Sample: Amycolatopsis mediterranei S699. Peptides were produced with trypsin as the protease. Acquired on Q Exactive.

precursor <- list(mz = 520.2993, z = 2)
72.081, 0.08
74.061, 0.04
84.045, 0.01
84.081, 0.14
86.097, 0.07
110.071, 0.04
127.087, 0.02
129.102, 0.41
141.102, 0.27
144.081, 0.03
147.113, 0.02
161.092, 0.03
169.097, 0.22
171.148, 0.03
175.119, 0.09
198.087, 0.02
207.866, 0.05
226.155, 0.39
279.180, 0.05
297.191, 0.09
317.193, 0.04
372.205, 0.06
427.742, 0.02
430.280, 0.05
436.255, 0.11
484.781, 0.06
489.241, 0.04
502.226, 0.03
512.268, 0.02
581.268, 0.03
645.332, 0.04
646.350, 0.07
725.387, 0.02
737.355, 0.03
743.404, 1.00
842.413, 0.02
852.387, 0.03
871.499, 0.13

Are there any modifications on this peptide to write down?
Modifications to report: none.

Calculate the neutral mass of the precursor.
That works out to 1038.584 Da: (m/z − 1.00728) × 2.

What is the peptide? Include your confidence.
* APKPSEIAAR (secure)

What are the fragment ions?
ion	m/z
imm. E-H2O	84.045
imm. K-NH3	84.081
imm. L/I	86.097
a2	141.102
b2	169.097
y1	175.119
int(PK)	226.155
b3-H2O	279.180
b3	297.191
y3	317.193
y7++	372.205
y8-NH3++	427.742
y4	430.280
y8++	436.255
y9++	484.781
y6	646.350
y7-H2O	725.387
y7	743.404
y8	871.499